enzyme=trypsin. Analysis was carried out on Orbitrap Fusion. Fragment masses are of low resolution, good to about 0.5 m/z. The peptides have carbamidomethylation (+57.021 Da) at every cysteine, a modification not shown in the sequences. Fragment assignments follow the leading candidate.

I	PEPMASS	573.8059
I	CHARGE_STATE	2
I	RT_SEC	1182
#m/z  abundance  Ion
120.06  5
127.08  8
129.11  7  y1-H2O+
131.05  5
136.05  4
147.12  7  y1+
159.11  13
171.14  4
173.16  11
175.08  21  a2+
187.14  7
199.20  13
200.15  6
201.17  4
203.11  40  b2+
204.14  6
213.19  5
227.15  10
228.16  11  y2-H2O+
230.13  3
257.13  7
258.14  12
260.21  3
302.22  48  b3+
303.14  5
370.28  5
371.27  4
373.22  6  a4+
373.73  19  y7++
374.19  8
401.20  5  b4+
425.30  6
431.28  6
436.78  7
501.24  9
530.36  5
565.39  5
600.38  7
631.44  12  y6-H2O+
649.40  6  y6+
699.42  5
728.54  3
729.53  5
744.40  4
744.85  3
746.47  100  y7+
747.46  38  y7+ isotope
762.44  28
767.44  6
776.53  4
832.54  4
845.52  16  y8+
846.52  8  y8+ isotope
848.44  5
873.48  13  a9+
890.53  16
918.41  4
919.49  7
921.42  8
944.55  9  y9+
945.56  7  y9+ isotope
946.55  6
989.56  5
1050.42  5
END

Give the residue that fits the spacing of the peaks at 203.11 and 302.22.
The gap amounts to 99.11; the matching residue is valine (V) at residue mass 99.07.

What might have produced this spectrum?
1. AMVVPGSQMVK - 99%

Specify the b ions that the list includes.
b2, b3 and b4.

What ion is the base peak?
The signal at m/z 746.47 corresponds to y7+, namely the last 7 residues (PGSQMVK), charge 1+.